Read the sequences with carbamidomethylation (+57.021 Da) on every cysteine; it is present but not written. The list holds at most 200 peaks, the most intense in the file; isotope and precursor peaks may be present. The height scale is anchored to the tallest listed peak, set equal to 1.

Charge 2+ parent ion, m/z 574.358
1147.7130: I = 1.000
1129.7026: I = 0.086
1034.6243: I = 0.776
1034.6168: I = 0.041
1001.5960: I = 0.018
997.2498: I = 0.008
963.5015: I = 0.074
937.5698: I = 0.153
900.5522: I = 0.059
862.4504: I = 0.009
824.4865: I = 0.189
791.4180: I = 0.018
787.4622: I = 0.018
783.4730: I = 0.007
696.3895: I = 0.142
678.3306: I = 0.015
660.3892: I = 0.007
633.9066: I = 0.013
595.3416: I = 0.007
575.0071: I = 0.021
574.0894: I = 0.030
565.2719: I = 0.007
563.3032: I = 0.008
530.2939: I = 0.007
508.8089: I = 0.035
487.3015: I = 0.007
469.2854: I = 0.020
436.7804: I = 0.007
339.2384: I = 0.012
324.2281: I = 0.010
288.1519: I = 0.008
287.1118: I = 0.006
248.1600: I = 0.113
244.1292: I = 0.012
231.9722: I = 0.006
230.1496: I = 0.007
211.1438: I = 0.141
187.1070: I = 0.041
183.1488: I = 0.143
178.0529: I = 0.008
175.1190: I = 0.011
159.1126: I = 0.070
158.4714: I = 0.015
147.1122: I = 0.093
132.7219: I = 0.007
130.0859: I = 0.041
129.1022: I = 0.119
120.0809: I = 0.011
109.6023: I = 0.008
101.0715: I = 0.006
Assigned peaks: {"120.08": "immonium F", "129.10": "y(1)-H2O+", "130.09": "y(1)-NH3+", "147.11": "y(1)+", "183.15": "a(2)+", "211.14": "b(2)+", "230.15": "y(2)-H2O+", "248.16": "y(2)+", "324.23": "b(3)+", "339.24": "internal PIK", "469.29": "y(8)++", "508.81": "y(9)-H2O++", "595.34": "y(5)+", "696.39": "y(6)+", "783.47": "b(7)-H2O+", "824.49": "y(7)+", "900.55": "b(8)+", "937.57": "y(8)+", "1001.60": "b(9)+", "1034.62": "y(9)+", "1147.71": "parent+"}
Candidate sequences: {"LPIKTTFVTK": "99%"}
Modified residues: none
Molecular formula: C55H94N12O14
Share of listed intensity explained: 84%
Backbone bonds with an ion: 7 of 9
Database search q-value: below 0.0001
Source protein: Large ribosomal subunit protein uL16 (rplP, P0ADY9)
Residues: 124-133
Observed mass: 1146.701 Da
Order not shown by the fragments: T6-V8

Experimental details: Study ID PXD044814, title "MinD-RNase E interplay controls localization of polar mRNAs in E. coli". Organism(s): Escherichia coli. Minicells purified and lysed; anti-GFP pull-down of MS2-GFP-bound mRNA-protein complexes; on-bead trypsin digestion, C18 stage tips; nano-UPLC (Easy-nLC1000) 240-min gradient on Q Exactive Plus, HCD; MaxQuant/Perseus analysis. The protease here was trypsin. Source instrument: Q Exactive Plus. Fragments with a clear isotope pattern were recalculated as singly charged ions.